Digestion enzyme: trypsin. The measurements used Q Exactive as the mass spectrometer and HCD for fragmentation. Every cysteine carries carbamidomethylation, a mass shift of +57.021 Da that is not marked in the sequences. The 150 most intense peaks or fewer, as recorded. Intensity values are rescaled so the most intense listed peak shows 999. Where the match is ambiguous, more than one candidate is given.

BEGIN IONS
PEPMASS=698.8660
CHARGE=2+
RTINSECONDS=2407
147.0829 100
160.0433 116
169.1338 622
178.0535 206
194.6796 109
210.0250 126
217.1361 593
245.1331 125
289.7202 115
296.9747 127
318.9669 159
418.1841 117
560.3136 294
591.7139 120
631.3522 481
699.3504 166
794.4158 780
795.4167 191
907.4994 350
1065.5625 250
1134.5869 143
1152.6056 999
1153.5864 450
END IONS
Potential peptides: {"IMSGTLYAGQTVR": "almost certain, 99%"}
Mods: none
Theoretical neutral mass: 1395.7180 Da
Intensity explained: 62%
Backbone bonds with an ion: 6 of 12
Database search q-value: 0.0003
Measured neutral mass: 1395.717 Da
Order not fixed by the main ion series: I1-M2, G4-T5, G9-R13
What each peak is: 217.1361 [a2] | 245.1331 [b2] | 560.3136 [y5] | 631.3522 [y6] | 794.4158 [y7] | 795.4167 [y7 iso1] | 907.4994 [y8] | 1065.5625 [y10] | 1134.5869 [y11-H2O] | 1152.6056 [y11]